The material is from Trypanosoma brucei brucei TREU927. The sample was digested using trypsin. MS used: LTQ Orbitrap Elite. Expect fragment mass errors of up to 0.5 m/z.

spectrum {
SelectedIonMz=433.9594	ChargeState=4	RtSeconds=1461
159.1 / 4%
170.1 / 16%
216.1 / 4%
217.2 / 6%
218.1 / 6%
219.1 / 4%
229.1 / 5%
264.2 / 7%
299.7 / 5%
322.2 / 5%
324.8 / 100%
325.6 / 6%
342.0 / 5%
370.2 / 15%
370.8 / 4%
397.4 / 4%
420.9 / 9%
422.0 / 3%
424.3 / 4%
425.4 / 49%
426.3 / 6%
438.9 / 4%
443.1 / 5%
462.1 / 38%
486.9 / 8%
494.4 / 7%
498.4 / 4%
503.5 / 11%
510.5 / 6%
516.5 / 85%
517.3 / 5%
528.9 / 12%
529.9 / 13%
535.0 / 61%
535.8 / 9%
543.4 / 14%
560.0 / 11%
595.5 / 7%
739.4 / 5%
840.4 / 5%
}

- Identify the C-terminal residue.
  K, that is, lysine.

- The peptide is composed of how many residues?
  Number of residues: 14.

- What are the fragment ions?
  424.3  y3
324.8  y5^2
438.9  y7^2
503.5  y8^2
560.0  y9^2
595.5  y10^2
462.1  y12^3
516.5  y13^3
543.4  b9^2
529.9  b13^3
322.2  a2

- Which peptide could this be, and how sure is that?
  WYGHALELDSHNYK
Probability: 90%